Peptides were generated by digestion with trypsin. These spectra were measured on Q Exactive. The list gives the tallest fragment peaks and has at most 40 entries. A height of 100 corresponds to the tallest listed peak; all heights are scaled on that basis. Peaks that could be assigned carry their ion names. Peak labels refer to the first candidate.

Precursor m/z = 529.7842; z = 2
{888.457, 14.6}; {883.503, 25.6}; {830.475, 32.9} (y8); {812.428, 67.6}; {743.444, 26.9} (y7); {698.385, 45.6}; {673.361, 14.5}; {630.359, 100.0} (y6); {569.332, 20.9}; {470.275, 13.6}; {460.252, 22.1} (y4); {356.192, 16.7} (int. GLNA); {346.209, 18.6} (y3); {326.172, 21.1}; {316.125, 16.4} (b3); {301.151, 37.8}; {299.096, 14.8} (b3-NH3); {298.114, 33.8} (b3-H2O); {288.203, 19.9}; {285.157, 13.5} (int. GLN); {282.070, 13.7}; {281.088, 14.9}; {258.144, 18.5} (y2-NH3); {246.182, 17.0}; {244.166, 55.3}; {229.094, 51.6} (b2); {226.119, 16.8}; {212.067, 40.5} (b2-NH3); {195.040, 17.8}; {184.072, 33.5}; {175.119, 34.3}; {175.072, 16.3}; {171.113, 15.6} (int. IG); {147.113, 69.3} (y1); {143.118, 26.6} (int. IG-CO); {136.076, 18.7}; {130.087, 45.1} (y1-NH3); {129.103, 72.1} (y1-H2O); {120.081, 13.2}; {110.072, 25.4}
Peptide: NNSIGLNAQK
Conf.: 0.99
Next best: -
Molecular formula: C43H75N15O16 | Theoretical neutral mass: 1057.5516 Da | Explained intensity: 53% | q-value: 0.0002 | Order not shown by the fragments: G5-L6, A8-Q9